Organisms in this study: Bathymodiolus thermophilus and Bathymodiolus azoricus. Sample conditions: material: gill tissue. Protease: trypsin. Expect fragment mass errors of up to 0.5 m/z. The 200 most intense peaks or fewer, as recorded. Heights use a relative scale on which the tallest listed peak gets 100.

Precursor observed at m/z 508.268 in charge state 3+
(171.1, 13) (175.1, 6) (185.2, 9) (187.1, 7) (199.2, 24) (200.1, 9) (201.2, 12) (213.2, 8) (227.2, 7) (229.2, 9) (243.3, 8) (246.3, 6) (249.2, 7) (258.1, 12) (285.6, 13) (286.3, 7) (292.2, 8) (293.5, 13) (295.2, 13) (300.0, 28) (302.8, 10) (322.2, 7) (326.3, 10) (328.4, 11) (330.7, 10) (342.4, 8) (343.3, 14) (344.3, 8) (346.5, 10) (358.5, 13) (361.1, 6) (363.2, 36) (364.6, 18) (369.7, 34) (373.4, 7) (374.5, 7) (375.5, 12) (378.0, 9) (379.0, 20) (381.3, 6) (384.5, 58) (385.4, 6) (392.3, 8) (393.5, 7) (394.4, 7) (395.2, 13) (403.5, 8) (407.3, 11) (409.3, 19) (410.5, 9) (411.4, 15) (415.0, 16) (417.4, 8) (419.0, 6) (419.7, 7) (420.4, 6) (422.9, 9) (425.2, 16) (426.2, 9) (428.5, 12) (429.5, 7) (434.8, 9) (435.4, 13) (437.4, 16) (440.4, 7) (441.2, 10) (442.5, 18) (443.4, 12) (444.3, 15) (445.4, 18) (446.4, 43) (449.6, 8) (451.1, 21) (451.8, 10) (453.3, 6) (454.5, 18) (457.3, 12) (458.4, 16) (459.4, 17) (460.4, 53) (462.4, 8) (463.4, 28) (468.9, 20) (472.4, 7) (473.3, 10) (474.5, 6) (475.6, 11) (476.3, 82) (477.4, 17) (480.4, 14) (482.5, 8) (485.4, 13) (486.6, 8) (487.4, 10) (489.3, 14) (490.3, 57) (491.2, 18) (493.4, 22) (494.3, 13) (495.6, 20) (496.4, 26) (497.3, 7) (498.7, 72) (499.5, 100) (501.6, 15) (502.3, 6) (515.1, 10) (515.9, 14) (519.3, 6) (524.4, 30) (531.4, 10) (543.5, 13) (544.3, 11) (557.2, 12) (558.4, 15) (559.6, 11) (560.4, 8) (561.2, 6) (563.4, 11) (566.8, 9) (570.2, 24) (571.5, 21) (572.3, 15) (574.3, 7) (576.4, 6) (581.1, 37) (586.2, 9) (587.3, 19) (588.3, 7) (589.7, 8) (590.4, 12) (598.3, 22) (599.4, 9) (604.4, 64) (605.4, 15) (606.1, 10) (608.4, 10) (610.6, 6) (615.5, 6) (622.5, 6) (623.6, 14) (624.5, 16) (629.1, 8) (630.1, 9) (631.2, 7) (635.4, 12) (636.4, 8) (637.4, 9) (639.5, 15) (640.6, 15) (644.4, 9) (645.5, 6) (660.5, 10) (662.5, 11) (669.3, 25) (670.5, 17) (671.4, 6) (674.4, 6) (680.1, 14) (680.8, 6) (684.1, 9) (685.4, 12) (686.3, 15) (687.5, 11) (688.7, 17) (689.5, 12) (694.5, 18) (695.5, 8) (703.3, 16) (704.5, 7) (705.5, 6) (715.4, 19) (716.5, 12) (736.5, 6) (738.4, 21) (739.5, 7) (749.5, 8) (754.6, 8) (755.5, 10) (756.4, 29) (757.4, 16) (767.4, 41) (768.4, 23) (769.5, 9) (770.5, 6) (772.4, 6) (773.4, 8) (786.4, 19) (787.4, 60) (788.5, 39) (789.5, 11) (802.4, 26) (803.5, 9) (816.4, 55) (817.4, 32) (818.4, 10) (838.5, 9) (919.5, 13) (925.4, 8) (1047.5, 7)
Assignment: TFHIVSAYQLSEK (confidence 0.99)
Mods: none
Molecular formula: C70H107N17O21
Calculated monoisotopic mass: 1521.7827 Da
Explained intensity: 23%
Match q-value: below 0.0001
Measured neutral mass: 1521.782 Da
Residues whose order the peaks leave open: T1-F2, H3-V5, E12-K13
Fragment matches:
249.2,b2
343.3,b6(2+)
363.2,y3
369.7,b7-H2O(2+)
379.0,b7(2+)
384.5,y6(2+)
460.4,b8(2+)
463.4,y8(2+)
476.3,y4
477.4,y4 iso1
524.4,b9(2+)
581.1,b10(2+)
598.3,b5
599.4,b5 iso1
604.4,y5
605.4,y5 iso1
624.5,b11(2+)
685.4,b6
756.4,b7
757.4,b7 iso1
767.4,y6
768.4,y6 iso1
838.5,y7
919.5,b8
925.4,y8
1047.5,b9